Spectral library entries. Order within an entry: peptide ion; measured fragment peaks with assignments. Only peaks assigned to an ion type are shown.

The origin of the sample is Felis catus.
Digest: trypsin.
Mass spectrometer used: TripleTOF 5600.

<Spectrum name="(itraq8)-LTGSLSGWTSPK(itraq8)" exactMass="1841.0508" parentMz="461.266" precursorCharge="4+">
<mzs>145.058 159.091 216.114 244.108 390.298 418.292 451.316 501.329 519.336 548.368 558.355 576.365 635.406 645.383 663.393 736.456 758.471 776.482 902.509 920.526</mzs>
<intensities>4 67 5 6 10 59 100 9 8 64 15 15 10 27 23 5 4 5 6 5</intensities>
<label>"int. GS" "imm W" "int. GW-CO" "int. GW" "a1" "b1" "y1" "b2-H2O" "b2" "y2" "b3-H2O" "b3" "y3" "b4-H2O" "b4" "y4" "b5-H2O" "b5" "b7-H2O" "b7"</label>
</Spectrum>
Confidence: almost certain

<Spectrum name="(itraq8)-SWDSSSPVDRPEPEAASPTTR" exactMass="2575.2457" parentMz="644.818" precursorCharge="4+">
<mzs>159.093 175.120 227.103 298.141 389.141 392.244 457.245 468.253 474.266 544.270 560.319 561.303 578.313 632.326 675.336 693.352 703.376 762.386 763.374 780.395 811.916 832.401 849.402 929.472 937.437 1155.553 1311.659 1709.836</mzs>
<intensities>31 31 26 20 17 70 21 15 15 17 22 37 22 28 15 100 30 13 22 26 24 13 17 20 16 39 29 26</intensities>
<label>"imm W" "y1" "int. PE" "int. PEA" "int. WDS" "b1" "y4-NH3" "int. PVDR" "y4" "y5-NH3" "b2-H2O" "y5" "b2" "y6" "b3-H2O" "b3" "y7" "b4-H2O" "y14++" "b4" "y15++" "y8" "b5-H2O" "y9" "b14++" "y11" "y12" "y16"</label>
</Spectrum>
Confidence: almost certain

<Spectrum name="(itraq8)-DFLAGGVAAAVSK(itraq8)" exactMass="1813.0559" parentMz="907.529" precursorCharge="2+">
<mzs>420.241 451.315 567.305 619.417 637.409 652.409 680.388 708.459 850.529 898.542 949.601 964.522 1035.571 1063.648 1106.617 1134.673 1177.675 1276.714 1394.808</mzs>
<intensities>79 100 51 34 31 34 31 34 41 32 57 55 57 59 38 55 31 42 62</intensities>
<label>"b1" "y1" "b2" "y3-H2O" "y3" "a3" "b3" "y4" "y6" "precursor-H2O++" "y7" "b7" "b8" "y9" "b9" "y10" "b10" "b11" "y12"</label>
</Spectrum>
Confidence: almost certain

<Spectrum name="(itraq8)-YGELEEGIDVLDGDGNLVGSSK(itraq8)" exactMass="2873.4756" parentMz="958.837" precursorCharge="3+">
<mzs>305.212 451.322 468.282 525.291 626.357 654.329 682.409 739.437 767.412 781.469 896.463 1025.515 1082.526 1195.617 1292.623 1310.650 1352.706 1409.737 1465.788</mzs>
<intensities>48 39 35 23 24 63 42 28 57 100 70 84 67 28 28 92 26 24 28</intensities>
<label>"whole tag" "y1" "b1" "b2" "a3" "b3" "y4" "a4" "b4" "y5" "b5" "b6" "b7" "b8" "b9-H2O" "b9" "y11" "b10" "y12"</label>
</Spectrum>
Confidence: almost certain